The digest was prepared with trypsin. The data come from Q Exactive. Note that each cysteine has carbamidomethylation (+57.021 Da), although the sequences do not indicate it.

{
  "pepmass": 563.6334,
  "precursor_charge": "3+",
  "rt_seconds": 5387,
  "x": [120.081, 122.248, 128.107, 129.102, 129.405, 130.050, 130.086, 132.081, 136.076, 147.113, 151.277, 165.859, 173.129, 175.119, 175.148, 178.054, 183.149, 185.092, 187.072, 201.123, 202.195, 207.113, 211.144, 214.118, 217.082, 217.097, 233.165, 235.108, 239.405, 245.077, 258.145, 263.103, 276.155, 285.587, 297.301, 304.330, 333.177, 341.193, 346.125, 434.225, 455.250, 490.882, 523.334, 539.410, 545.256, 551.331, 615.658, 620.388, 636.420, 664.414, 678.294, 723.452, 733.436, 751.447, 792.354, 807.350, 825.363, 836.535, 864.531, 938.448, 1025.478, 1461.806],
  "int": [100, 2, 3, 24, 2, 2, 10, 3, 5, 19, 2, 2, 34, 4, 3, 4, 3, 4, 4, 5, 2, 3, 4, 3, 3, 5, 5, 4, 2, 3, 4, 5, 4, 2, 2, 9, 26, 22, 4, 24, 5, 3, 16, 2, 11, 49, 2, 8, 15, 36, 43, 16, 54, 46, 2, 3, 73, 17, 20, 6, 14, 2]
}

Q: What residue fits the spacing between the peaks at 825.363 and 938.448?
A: The step is 113.085; leucine or isoleucine (L/I) has residue mass 113.084 and matches it.

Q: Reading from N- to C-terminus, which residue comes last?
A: Lysine, K.

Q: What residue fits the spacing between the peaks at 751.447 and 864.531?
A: Spacing 113.084 -> leucine or isoleucine (L/I), residue mass 113.084.

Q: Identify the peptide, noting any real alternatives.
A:
  (ac)-AARPLISIFDETGEK [very high, 99%]

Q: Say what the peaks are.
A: {"147.11": "y1", "276.16": "y2", "333.18": "y3", "434.23": "y4", "678.29": "y6", "825.36": "y7", "938.45": "y8", "1025.48": "y9", "185.09": "b2", "341.19": "b3", "551.33": "b5", "664.41": "b6", "751.45": "b7", "864.53": "b8", "129.10": "y1-H2O", "130.09": "y1-NH3", "258.15": "y2-H2O", "545.26": "y5-H2O", "807.35": "y7-H2O", "733.44": "b7-H2O", "523.33": "a5", "636.42": "a6", "723.45": "a7", "836.54": "a8", "173.13": "internal IS-CO", "183.15": "internal PL-CO", "187.07": "internal GE", "201.12": "internal IS", "211.14": "internal PL", "217.08": "internal DE-CO", "235.11": "internal FD-CO", "245.08": "internal DE", "263.10": "internal FD", "346.13": "internal DET", "120.08": "imm F"}

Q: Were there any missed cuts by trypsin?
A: The peptide contains none.